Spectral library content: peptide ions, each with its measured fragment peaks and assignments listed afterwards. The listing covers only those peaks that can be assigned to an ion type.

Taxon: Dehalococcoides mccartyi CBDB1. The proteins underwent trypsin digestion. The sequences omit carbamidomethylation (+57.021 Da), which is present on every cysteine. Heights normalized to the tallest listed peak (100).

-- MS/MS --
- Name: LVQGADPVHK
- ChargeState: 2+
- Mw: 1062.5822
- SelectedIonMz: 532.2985
m/z,Intensität (%),Zuordnung
129.102,13,y1-H2O+
147.113,12,y1+
185.165,95,a2+
213.159,44,b2+
266.161,8,y2-H2O+
284.171,16,y2+
341.218,17,b3+
372.151,14,QGAD internal
417.217,69,y8-H2O++
417.710,89,y8-NH3++
426.222,45,y8++
475.757,10,y9++
480.293,71,y4+
595.321,12,y5+
666.360,23,y6+
723.379,100,y7+
833.427,20,y8-H2O+
834.411,76,y8-NH3+
851.441,64,y8+
950.507,8,y9+
Posterior probability: 99%

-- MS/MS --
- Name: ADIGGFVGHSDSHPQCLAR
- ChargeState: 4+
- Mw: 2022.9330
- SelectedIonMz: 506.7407
m/z,Intensität (%),Zuordnung
120.081,21,imm(F)
159.076,13,a2+
175.119,6,y1+
187.072,19,b2+
228.135,4,IGG internal
262.118,8,GGF internal
343.160,4,DIGG internal
372.695,41,y6++
484.741,18,y8++
488.566,13,y13+++
519.272,8,y4+
537.589,10,y14+++
556.595,19,y15+++
575.602,83,y16+++
575.938,100,y16+++ iso1
585.773,16,y10++
613.297,34,y17+++
654.301,17,y11++
682.810,49,y12++
732.344,19,y13++
744.381,29,y6+
862.903,16,y16++
1170.533,5,y10+
Posterior probability: 99%